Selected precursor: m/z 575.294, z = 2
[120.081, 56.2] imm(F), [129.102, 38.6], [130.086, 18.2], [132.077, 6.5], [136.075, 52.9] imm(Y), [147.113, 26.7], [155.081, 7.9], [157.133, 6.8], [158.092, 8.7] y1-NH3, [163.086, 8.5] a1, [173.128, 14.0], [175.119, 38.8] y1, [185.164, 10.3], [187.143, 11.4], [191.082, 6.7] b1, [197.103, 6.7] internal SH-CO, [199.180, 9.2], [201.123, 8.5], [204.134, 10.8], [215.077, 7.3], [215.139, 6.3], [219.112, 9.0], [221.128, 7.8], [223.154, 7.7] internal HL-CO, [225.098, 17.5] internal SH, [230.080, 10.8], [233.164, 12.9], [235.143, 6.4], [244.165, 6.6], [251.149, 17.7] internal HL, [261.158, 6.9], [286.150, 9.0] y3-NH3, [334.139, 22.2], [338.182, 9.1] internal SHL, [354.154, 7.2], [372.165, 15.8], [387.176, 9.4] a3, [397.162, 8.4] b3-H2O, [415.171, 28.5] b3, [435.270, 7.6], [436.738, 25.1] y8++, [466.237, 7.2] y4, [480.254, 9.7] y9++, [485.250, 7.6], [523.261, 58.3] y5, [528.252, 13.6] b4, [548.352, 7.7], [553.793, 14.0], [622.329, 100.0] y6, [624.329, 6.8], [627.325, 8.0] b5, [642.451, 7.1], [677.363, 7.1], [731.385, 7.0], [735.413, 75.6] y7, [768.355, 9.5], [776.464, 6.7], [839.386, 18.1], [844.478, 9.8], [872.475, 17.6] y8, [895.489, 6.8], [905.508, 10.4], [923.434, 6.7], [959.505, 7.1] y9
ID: (carb)-FSHLVGYGAR
Posterior probability: 0.99
Modifications: carbamylation on the N-terminus | Monoisotopic mass: 1148.5727 Da | Intensity explained: 59% | Backbone bonds with an ion: 7 of 9 | Protein match: Mitochondrial intermediate peptidase (MIPEP, Q99797) | Position in protein: 622-631 | Taxon: Homo sapiens | Precursor neutral mass: 1148.573 Da

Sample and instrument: This one is from Homo sapiens. Conditions of this sample: run type: fraction series; strain: HEK293; material: cells; dose: 1 mg peptide; fraction: 06. Digested with trypsin. MS2 fragmentation method: HCD.